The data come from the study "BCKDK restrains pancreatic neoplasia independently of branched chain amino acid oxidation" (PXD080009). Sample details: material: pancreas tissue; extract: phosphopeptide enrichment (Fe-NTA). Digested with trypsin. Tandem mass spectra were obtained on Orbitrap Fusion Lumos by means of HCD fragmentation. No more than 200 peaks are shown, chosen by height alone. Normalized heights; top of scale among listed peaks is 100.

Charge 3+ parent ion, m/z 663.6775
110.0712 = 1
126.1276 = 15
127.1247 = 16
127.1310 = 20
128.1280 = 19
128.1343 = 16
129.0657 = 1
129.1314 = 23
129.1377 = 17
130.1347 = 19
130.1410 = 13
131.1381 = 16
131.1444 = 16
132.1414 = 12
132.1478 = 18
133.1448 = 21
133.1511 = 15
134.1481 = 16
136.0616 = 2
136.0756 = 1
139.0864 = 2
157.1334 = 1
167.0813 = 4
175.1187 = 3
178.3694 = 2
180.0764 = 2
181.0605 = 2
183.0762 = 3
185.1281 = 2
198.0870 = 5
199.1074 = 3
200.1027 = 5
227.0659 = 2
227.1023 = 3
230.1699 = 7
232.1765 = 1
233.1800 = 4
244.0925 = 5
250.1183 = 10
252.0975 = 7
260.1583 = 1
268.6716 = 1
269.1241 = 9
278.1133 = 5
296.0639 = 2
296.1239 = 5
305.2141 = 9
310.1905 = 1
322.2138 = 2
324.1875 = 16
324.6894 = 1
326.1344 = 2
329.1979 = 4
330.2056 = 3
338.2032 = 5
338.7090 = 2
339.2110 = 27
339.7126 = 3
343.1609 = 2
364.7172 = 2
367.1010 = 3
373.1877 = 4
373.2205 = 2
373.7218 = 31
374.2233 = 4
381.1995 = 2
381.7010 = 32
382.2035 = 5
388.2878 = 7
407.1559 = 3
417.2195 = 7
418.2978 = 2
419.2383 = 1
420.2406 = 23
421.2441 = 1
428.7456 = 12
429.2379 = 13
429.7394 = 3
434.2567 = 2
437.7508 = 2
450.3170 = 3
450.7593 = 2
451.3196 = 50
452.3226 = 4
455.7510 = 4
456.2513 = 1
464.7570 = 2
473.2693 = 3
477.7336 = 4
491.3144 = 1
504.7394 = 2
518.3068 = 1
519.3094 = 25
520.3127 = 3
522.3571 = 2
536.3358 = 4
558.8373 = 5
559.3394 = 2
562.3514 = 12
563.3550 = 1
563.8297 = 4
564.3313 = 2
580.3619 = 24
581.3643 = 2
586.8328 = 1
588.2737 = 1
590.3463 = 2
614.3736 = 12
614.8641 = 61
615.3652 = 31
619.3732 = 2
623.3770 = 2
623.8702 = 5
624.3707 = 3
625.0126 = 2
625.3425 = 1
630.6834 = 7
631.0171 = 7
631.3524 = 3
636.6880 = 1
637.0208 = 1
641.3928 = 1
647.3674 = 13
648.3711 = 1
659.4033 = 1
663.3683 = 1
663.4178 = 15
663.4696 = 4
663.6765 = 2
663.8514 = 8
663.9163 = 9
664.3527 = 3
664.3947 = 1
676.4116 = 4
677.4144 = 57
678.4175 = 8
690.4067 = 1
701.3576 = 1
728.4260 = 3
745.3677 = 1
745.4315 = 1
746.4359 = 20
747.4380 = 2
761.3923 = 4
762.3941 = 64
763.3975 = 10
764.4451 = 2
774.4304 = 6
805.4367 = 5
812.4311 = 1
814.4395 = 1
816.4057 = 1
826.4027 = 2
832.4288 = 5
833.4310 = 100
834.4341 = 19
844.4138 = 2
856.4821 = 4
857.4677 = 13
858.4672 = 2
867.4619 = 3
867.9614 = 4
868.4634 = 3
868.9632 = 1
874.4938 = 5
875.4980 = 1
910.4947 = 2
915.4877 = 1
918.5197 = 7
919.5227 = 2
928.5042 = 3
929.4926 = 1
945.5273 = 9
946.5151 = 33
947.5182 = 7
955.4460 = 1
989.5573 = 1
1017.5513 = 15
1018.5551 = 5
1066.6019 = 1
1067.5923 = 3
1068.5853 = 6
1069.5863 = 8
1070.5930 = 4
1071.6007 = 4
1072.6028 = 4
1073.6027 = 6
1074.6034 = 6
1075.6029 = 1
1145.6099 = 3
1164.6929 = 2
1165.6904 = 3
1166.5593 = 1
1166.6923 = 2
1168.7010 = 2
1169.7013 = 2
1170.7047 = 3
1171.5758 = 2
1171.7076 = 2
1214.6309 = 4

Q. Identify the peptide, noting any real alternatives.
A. [+304.2071]-DVQDAIAQS[+79.9663]PEK[+304.2071] (confident, 99%)

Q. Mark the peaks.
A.
y1	451.3196
y2	580.3619
y3	677.4144
y3^2	339.2110
y4	844.4138
b1	420.2406
b2	519.3094
b3	647.3674
b4	762.3941
b5	833.4310
b6	946.5151
b7	1017.5513
b8	1145.6099
y2-H2O	562.3514
y3-H2O	659.4033
y3-H2O^2	330.2056
y4-H3PO4	746.4359
y4-H2O	826.4027
y4-H3PO4^2	373.7218
y5-H3PO4	874.4938
y5-NH3	955.4460
y5-H3PO4^2	437.7508
y5-H2O^2	477.7336
y6-H3PO4	945.5273
y6-H3PO4^2	473.2693
b4-NH3	745.3677
b5-NH3	816.4057
b6-H2O	928.5042
b6-NH3	929.4926
b9-H3PO4	1214.6309
a2	491.3144
a3	619.3732
a5	805.4367
a6	918.5197
a7	989.5573
parent^3	663.6765
AI-CO internal	157.1334
AI internal	185.1281
PE-CO internal	199.1074
AQ internal	200.1027
PE internal	227.1023
QD internal	244.0925
QS[+79.9663] internal	296.0639
VQD internal	343.1609
AQS[+79.9663] internal	367.1010
cleaved tag	305.2141
tag reporter	126.1276
tag reporter	127.1247
tag reporter	127.1310
tag reporter	128.1280
tag reporter	128.1343
tag reporter	129.1314
tag reporter	129.1377
tag reporter	130.1347
tag reporter	130.1410
tag reporter	131.1381
tag reporter	131.1444
tag reporter	132.1414
tag reporter	132.1478
tag reporter	133.1448
tag reporter	133.1511
tag reporter	134.1481
y3^2+i	339.7126
y4-H3PO4^2+i	374.2233
b1+i	421.2441
y1+i	452.3226
b2+i	520.3127
y2-H2O+i	563.3550
y2+i	581.3643
b3+i	648.3711
y3+i	678.4175
y4-H3PO4+i	747.4380
b4+i	763.3975
b5+i	834.4341
y5-H3PO4+i	875.4980
a6+i	919.5227
b6+i	947.5182
b7+i	1018.5551

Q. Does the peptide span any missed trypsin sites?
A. No.